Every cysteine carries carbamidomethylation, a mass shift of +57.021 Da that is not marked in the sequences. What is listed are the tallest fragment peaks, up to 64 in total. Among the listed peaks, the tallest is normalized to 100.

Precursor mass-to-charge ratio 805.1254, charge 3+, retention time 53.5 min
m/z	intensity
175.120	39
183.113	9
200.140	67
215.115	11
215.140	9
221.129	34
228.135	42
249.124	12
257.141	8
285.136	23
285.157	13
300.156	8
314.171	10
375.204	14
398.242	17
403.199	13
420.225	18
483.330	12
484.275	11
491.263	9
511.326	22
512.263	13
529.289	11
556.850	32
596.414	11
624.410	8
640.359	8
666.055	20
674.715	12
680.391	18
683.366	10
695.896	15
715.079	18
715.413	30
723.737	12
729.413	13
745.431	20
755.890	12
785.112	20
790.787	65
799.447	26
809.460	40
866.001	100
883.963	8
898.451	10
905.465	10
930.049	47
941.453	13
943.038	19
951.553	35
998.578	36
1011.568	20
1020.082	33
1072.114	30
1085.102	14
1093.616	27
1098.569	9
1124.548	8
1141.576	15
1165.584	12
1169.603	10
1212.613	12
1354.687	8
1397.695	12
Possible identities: {"NIFHK[+43.0058]LQVYDRTQAAILAIR": 0.40}
Annotated peaks:
175.120	39	y1
183.113	9	n/a
200.140	67	a2
215.115	11	n/a
215.140	9	n/a
221.129	34	n/a
228.135	42	b2
249.124	12	n/a
257.141	8	int(FH-28)
285.136	23	int(FH)
285.157	13	n/a
300.156	8	n/a
314.171	10	n/a
375.204	14	b3
398.242	17	n/a
403.199	13	n/a
420.225	18	n/a
483.330	12	n/a
484.275	11	n/a
491.263	9	n/a
511.326	22	n/a
512.263	13	b4
529.289	11	n/a
556.850	32	y10^2+
596.414	11	n/a
624.410	8	n/a
640.359	8	n/a
666.055	20	n/a
674.715	12	n/a
680.391	18	y17^3+
683.366	10	b5
695.896	15	y12^2+
715.079	18	n/a
715.413	30	n/a
723.737	12	n/a
729.413	13	y18^3+
745.431	20	y13^2+
755.890	12	n/a
785.112	20	n/a
790.787	65	n/a
799.447	26	precursor-17^3+
809.460	40	y14^2+
866.001	100	y15^2+
883.963	8	n/a
898.451	10	n/a
905.465	10	n/a
930.049	47	n/a
941.453	13	n/a
943.038	19	y16-17^2+
951.553	35	y16^2+
998.578	36	n/a
1011.568	20	y17-17^2+
1020.082	33	y17^2+
1072.114	30	n/a
1085.102	14	y18-17^2+
1093.616	27	y18^2+
1098.569	9	n/a
1124.548	8	n/a
1141.576	15	n/a
1165.584	12	n/a
1169.603	10	b9-17
1212.613	12	n/a
1354.687	8	n/a
1397.695	12	n/a

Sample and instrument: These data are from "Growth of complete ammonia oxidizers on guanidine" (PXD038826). The sample material stems from Candidatus Nitrospira inopinata. Cleavage enzyme: trypsin. MS instrument: Q Exactive HF | fragmentation: HCD.